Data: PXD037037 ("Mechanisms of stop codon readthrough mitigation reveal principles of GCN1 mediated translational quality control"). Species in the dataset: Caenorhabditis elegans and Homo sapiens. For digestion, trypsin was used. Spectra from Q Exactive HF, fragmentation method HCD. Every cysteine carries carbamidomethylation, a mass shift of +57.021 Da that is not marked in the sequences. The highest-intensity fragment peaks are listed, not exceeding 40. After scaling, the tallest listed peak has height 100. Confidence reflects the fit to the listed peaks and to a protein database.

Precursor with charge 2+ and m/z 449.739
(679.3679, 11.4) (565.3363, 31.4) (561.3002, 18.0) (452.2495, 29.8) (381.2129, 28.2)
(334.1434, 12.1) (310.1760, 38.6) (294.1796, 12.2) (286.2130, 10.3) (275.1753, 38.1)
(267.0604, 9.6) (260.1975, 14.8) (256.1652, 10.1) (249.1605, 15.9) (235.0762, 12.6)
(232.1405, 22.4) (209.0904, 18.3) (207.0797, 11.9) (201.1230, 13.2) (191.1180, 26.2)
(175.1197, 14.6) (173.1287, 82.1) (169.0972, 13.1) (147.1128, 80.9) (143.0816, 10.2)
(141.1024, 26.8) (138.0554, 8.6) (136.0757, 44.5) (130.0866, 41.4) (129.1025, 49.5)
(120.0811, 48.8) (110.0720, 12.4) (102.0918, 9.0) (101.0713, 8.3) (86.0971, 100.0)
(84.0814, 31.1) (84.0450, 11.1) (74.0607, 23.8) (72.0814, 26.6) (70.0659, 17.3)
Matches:
1. M[+15.9949]SVLAAYK [confident, 99%]
Mods: oxidation on M1; Elemental formula: C40H67N9O12S; Backbone bonds with an ion: 6 of 7; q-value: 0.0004; Protein match: NADH dehydrogenase [ubiquinone] 1 alpha subcomplex subunit 6 (nuo-3, O18236); Residues: 32-39; Measured neutral mass: 897.463 Da; Residues the ladder does not order: M1-S2
Explained peaks: 147.1128 -> y1+, 310.1760 -> y2+, 381.2129 -> y3+, 452.2495 -> y4+, 565.3363 -> y5+, 235.0762 -> b2+, 334.1434 -> b3+, 129.1025 -> y1-H2O+, 130.0866 -> y1-NH3+, 207.0797 -> a2+, 143.0816 -> int(AA), 256.1652 -> int(LAA), 72.0814 -> immonium V, 84.0814 -> immonium K-NH3, 86.0971 -> immonium L/I, 136.0757 -> immonium Y